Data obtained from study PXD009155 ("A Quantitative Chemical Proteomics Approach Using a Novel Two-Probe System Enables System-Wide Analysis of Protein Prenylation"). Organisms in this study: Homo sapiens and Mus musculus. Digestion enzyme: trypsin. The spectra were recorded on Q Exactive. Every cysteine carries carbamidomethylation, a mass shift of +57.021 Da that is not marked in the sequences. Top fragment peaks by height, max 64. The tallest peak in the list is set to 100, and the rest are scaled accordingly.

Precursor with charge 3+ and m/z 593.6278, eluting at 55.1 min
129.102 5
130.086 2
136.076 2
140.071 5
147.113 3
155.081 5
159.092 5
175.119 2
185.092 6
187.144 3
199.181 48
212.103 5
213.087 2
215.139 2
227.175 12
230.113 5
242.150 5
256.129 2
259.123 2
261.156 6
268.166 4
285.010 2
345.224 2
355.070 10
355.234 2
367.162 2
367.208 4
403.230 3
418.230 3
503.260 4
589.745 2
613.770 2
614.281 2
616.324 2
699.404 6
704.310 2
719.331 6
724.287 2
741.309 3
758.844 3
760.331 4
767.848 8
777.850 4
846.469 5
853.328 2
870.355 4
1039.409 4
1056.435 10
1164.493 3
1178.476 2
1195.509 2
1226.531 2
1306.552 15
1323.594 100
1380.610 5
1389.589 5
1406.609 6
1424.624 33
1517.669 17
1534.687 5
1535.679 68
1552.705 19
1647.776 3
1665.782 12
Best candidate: IIQTPGLWESENQNK plus a sodium ion in place of a proton (+21.982 Da), site not determined
Posterior probability: 0.90
Also possible: nothing close
Labelled peaks: 129.102 y1-H2O, 130.086 y1-NH3, 147.113 y1, 155.081 internal-PG, 159.092 Imm-W, 199.181 a2, 212.103 internal-QT-H2O, 227.175 b2, 230.113 internal-QT, 242.150 internal-IQ, 256.129 internal-TPG, 261.156 y2, 268.166 internal-PGL, 355.234 b3, 503.260 y4, 613.770 y10^2, 704.310 y12-NH3^2, 719.331 y6, 767.848 y13-H2O^2, 853.328 y7-NH3, 870.355 y7, 1039.409 y8-NH3, 1056.435 y8, 1226.531 y10, 1306.552 y11-NH3, 1323.594 y11, 1534.687 y13-H2O, 1535.679 y13-NH3, 1552.705 y13, 1647.776 y14-H2O, 1665.782 y14